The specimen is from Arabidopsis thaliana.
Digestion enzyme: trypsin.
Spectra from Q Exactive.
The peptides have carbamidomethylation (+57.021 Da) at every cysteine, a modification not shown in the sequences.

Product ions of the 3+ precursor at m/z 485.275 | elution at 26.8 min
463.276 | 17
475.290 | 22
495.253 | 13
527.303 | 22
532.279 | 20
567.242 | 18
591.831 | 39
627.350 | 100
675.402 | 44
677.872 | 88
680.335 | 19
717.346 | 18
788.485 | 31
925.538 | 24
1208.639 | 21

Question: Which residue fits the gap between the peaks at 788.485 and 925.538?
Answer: Taking the difference yields 137.053, in agreement with histidine (H), residue mass 137.059.

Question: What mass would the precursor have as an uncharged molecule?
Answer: 1452.803 Da, i.e. (m/z − 1.00728) × 3.

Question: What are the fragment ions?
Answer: 475.290 y4, 675.402 y6, 788.485 y7, 925.538 y8, 463.276 y8^2, 527.303 y10^2, 591.831 y11^2, 627.350 y12^2, 677.872 y13^2

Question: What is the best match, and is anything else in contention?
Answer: VTAEGAHITVSQLK
How sure: firm

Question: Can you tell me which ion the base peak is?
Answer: m/z 627.350: y12^2, the last 12 residues (AEGAHITVSQLK), charge 2+.